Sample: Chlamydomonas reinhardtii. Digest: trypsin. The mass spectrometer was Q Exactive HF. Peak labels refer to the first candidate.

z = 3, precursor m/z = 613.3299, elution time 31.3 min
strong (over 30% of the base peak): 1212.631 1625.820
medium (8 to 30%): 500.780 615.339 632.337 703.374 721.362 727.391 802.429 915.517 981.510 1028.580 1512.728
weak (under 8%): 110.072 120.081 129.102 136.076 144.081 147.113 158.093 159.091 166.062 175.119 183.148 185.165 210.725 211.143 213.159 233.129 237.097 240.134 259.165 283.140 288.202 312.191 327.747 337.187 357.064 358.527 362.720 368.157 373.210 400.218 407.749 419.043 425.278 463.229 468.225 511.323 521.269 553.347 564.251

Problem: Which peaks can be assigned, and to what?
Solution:
158.09	y1-NH3
175.12	y1
185.17	a2
213.16	b2
407.75	y7^2+
500.78	y9^2+
511.32	b5
721.36	y13^2+
1212.63	y11
1512.73	y14
1625.82	y15

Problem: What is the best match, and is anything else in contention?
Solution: LVLANDPDADRLAVAER - confident
Probable co-eluting peptide: TPILVATDVAAR, 2+, precursor 613.86. Ions: b3 312.19, b4 425.28, y6 632.34, y7 703.37